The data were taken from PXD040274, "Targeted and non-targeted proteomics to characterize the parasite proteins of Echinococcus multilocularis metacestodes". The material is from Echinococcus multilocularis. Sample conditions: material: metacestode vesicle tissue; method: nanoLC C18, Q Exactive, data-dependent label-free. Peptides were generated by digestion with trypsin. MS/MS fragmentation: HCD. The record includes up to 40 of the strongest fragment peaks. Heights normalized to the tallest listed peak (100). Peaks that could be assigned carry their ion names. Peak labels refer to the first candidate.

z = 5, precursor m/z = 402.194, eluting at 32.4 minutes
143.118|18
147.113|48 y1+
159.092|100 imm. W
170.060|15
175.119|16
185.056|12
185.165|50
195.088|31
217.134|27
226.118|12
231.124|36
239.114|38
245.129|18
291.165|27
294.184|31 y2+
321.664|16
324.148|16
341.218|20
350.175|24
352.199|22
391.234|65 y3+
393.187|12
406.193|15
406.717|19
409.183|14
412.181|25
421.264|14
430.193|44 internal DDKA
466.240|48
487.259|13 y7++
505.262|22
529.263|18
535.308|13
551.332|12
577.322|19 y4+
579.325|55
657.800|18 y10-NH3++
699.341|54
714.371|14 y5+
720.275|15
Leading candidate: FDDKAVQDDMKHWPFK
Certainty: 90%
Mods: none
Calculated monoisotopic mass: 2005.9356 Da
Matched intensity: 32%
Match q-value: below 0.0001
Species: Echinococcus multilocularis
Residues the ladder does not order: F1-D9, M10-K11